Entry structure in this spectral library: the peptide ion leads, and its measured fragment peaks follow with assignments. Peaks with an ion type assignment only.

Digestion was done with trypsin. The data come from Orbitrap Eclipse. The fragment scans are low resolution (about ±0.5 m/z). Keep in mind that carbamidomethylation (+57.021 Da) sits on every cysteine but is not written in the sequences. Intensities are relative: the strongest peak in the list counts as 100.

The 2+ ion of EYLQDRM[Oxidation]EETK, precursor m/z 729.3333
129.2 35 y1-H2O
147.1 37 y1
230.2 14 y2-H2O
248.1 42 y2
265.1 36 a2
293.2 31 b2
327.2 14 y5 2+
583.2 16 y9 2+
665.2 34 y10 2+
720.6 100 parent-H2O 2+
809.4 11 y6
1210.6 18 b9
1211.7 11 b9 isotope
P(correct): 0.99

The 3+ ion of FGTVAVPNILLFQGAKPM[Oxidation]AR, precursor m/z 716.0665
120.1 18 immonium F
175.2 16 y1
205.0 8 b2
288.3 14 b3-H2O or b6 2+
306.2 8 b3
387.3 10 b4-H2O
458.2 11 b5-H2O
490.3 10 y4
557.4 41 b6-H2O
558.4 12 b6-H2O isotope
720.5 26 b14-H2O 2+
746.4 19 y7
786.8 100 y14 2+
871.9 19 y16 2+
874.6 7 y8
1021.7 13 y9
1134.7 15 y10
1135.7 9 y10 isotope
1247.9 8 y11
P(correct): 0.98